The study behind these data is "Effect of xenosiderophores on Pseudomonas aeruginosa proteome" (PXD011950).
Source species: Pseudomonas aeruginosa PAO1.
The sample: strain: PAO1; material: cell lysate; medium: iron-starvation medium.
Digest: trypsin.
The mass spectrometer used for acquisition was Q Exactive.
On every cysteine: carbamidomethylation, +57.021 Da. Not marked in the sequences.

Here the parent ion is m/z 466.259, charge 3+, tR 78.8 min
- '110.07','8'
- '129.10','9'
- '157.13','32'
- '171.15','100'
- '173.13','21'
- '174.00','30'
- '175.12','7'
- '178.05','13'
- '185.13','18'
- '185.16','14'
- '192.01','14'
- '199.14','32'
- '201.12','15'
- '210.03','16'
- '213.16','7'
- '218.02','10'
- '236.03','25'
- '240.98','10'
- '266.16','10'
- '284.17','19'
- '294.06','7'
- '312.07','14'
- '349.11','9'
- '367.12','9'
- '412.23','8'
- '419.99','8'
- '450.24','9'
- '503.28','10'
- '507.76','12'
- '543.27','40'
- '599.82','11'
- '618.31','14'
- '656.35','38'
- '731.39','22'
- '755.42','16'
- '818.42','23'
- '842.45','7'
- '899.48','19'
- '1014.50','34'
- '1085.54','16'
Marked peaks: y2 +HK 284.17, y3 +Q 412.23, y4 +M 543.27, y5 +L 656.35, y6 +V 755.42, y7 +S 842.45, y8 +G 899.48, y8++ 450.24, y9 +D 1014.50, y9++ 507.76, y10 +A 1085.54, y11++ +L 599.82, b2 +VV 199.14, y1-H2O 129.10, y2-H2O 266.16, a2 171.15, internal-LA-CO 157.13, internal-LA 185.13, internal-VL-CO 185.16, internal-VL 213.16, imm. H 110.07
Peptide call: VVLADGSVLMQHK
How sure: 99%
Molecular formula: C61H105N17O18S | Protein: Isocitrate dehydrogenase [NADP] (idh, Q9I0L4) | Location: 437-449 | Species: Pseudomonas aeruginosa | Precursor neutral mass: 1395.755 Da